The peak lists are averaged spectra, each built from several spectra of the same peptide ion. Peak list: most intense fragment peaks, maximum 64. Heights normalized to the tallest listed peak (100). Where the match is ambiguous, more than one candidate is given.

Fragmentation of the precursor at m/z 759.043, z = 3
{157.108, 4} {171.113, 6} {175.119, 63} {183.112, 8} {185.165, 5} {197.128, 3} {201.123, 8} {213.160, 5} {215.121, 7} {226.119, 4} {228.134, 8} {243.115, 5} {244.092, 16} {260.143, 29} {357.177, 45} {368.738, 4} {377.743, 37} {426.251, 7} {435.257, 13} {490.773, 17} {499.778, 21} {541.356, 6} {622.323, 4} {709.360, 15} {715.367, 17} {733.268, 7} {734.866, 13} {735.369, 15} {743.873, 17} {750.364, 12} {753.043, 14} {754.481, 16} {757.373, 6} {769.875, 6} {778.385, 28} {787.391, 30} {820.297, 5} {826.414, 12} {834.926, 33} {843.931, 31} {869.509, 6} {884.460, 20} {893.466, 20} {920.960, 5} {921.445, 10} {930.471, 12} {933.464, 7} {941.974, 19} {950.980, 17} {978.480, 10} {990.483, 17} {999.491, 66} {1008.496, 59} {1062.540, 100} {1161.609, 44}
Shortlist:
* MKN(deam)DVISPEFDEN(deam)GRPLRR (confidence 0.99)
Mods: deamidation on N3 and deamidation on N13 | Molecular formula: C96H155N29O33S | Share of listed intensity explained: 64% | Backbone bonds with an ion: 12 of 18 | Protein: tRNA (guanine-N(7)-)-methyltransferase (trmB, P0A8I5)
Interpreted peaks: 157.108 -> y1-H2O, 175.119 -> y1, 183.112 -> internal-IS-H2O, 185.165 -> internal-VI-CO, 201.123 -> internal-IS, 213.160 -> internal-VI, 243.115 -> b2-NH3, 260.143 -> b2, 377.743 -> y6^2+, 435.257 -> y7^2+, 490.773 -> y8-H2O^2+, 499.778 -> y8^2+, 541.356 -> y4, 715.367 -> y18^3+, 733.268 -> internal-PEFDEN(deam), 734.866 -> y12-H2O^2+, 735.369 -> y12-H2O^2+ iso1, 743.873 -> y12^2+, 753.043 -> parent-H2O^3+, 754.481 -> y6, 778.385 -> y13-H2O^2+, 787.391 -> y13^2+, 834.926 -> y14-H2O^2+, 843.931 -> y14^2+, 869.509 -> y7, 884.460 -> y15-H2O^2+, 893.466 -> y15^2+, 941.974 -> y16-H2O^2+, 950.980 -> y16^2+, 999.491 -> y17-H2O^2+, 1008.496 -> y17^2+

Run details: The sample was prepared from Escherichia coli. Which fragmentation method? HCD.